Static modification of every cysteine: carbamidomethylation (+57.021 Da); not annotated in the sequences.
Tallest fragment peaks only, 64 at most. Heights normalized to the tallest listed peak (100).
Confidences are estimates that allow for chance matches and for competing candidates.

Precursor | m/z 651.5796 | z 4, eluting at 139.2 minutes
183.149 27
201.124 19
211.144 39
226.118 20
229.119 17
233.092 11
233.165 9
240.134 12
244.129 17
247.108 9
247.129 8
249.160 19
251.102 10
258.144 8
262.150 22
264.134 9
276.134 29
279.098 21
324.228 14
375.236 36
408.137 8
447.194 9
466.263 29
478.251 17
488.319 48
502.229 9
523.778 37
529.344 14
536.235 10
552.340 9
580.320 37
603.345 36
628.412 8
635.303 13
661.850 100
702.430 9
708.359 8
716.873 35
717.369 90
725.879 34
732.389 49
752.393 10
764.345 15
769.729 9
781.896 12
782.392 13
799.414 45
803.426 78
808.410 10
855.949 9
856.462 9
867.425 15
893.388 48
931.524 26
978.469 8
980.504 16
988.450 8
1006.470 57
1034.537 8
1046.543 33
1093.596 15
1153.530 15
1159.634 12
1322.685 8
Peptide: YDEKVEELFQYLDKAEDILSR
How sure: high
Theoretical neutral mass: 2602.2803 Da; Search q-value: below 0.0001; Taxon: Nematostella vectensis; Stretches of unproven order: Y1-D2, S20-R21
Annotation: internal LS 201.124; internal VE 229.119; internal EK-H2O 240.134; internal DK 244.129; a2 251.102; internal EK 258.144; y2 262.150; internal FQ 276.134; b2 279.098; y3 375.236; b3 408.137; b7++ 447.194; y8++ 466.263; y4 488.319; y9++ 523.778; b4 536.235; y10++ 580.320; y5 603.345; b5 635.303; y11++ 661.850; y12-H2O++ 716.873; y12-NH3++ 717.369; y12++ 725.879; y6 732.389; b6 764.345; y13++ 799.414; y7 803.426; y14++ 855.949; b7 893.388; y8 931.524; b8-H2O 988.450; b8 1006.470; y17++ 1034.537; y9 1046.543; b9 1153.530; y10 1159.634; y11 1322.685

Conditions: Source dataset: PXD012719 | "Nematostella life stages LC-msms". The specimen is from Nematostella vectensis. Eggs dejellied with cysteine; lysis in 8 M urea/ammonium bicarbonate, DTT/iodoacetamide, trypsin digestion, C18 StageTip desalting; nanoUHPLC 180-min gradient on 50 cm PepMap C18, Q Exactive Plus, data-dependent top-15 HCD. Protease for the digest: trypsin. Fragmentation = HCD.